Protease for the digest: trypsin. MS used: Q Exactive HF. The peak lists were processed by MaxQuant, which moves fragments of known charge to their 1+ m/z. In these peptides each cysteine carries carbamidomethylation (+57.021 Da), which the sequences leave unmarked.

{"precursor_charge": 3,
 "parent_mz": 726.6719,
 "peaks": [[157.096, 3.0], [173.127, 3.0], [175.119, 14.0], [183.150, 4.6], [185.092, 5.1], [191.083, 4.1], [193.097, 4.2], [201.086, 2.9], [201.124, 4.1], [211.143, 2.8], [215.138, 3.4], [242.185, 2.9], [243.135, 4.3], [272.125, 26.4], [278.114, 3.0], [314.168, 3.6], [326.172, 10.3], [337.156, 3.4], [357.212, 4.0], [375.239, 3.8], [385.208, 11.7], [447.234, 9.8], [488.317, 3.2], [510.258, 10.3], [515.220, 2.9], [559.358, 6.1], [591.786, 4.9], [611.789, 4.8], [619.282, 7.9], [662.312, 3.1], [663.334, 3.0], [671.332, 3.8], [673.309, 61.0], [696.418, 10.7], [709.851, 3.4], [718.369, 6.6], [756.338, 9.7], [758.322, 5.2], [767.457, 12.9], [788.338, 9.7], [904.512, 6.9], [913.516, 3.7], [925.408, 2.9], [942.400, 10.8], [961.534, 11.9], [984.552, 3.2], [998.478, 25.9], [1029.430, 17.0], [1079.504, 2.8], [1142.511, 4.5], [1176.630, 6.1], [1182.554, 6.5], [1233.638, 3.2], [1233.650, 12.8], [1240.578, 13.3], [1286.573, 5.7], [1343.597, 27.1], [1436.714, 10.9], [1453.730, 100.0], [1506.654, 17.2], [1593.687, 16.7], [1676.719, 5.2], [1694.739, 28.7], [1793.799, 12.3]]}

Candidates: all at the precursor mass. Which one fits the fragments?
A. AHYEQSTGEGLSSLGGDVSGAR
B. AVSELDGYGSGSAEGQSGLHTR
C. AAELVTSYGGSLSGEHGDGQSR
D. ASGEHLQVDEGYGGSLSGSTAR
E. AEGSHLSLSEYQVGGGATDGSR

AAELVTSYGGSLSGEHGDGQSR (C). Counting the matched b and y ions gives 1 for A, 1 for B, 16 for C, 3 for D and 2 for E.

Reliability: very strong, 99%
Labelled peaks: 175.119 = y1, 272.125 = b3, 278.114 = int. YGG, 314.168 = int. AEL, 357.212 = a4, 385.208 = b4, 447.234 = y4, 515.220 = y10++, 619.282 = y6, 756.338 = y7, 788.338 = y16-H2O++, 942.400 = y9, 1029.430 = y10, 1142.511 = y11, 1286.573 = y13, 1343.597 = y14, 1506.654 = y15, 1593.687 = y16, 1676.719 = y17-H2O, 1694.739 = y17, 1793.799 = y18